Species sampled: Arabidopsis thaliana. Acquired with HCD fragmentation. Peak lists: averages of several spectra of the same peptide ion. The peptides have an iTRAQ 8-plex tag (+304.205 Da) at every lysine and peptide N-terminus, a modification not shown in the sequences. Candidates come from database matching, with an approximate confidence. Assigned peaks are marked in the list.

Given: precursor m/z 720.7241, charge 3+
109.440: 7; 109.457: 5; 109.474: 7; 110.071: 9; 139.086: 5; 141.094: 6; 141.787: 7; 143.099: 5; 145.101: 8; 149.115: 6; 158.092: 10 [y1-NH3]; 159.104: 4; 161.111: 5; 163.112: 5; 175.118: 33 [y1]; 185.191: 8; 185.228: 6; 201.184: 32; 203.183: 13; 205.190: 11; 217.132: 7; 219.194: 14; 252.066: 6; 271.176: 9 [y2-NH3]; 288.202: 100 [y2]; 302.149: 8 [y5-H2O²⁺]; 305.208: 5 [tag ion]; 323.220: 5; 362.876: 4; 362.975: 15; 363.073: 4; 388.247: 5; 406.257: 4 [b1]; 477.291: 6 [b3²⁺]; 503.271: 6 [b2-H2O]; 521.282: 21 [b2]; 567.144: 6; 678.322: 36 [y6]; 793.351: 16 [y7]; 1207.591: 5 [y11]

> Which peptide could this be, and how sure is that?
TDKPFGIN[Deamidated]GSMDLR
Estimated confidence: confident

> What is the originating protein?
Photosystem II 10 kDa polypeptide, chloroplastic (PSBR, P27202), residues 49 to 62.

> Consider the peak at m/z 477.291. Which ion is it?
That's b3²⁺ at m/z 477.291, in other words the first 3 residues (TDK), charge 2+.

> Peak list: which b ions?
b1, b2 and b3.